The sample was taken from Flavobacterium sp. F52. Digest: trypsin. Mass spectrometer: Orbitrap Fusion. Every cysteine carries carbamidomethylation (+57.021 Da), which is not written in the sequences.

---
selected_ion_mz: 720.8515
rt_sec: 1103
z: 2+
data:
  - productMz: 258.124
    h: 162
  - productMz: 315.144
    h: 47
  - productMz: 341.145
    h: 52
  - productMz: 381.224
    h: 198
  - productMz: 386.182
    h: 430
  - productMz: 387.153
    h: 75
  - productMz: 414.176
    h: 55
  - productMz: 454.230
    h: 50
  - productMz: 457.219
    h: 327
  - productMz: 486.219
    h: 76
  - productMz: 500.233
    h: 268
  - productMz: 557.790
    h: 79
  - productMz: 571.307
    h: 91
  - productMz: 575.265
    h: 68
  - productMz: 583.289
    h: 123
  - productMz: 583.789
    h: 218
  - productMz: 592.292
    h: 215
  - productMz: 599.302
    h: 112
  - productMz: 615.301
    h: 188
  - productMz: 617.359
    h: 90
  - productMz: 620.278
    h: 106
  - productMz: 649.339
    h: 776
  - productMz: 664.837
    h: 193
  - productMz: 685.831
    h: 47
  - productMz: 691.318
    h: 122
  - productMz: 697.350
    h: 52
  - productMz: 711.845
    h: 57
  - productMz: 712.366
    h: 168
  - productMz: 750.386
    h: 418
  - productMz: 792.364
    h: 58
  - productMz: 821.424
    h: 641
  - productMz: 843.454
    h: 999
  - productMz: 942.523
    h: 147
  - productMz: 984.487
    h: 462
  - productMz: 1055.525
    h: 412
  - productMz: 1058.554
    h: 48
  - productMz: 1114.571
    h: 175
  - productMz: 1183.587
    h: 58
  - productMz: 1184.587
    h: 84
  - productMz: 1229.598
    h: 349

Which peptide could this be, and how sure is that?
#1 AWQAYATPGNPHK [99%]

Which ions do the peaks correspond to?
m/z 258.124: b2
m/z 315.144: WQ internal
m/z 381.224: y3
m/z 386.182: b3
m/z 457.219: b4
m/z 583.289: y11-18(2+)
m/z 583.789: y11-17(2+)
m/z 592.292: y11(2+)
m/z 620.278: b5
m/z 649.339: y6
m/z 691.318: b6
m/z 711.845: prec-18(2+)
m/z 750.386: y7
m/z 792.364: b7
m/z 821.424: y8
m/z 984.487: y9
m/z 1055.525: y10
m/z 1183.587: y11
m/z 1184.587: y11 isotope
Looks chimeric with: IVDGDVPENLKDK (2+, m/z 721.38): b5 500.233, b6 599.302, y5 617.359, y7 843.454, y8 942.523, y10 1114.571, y11 1229.598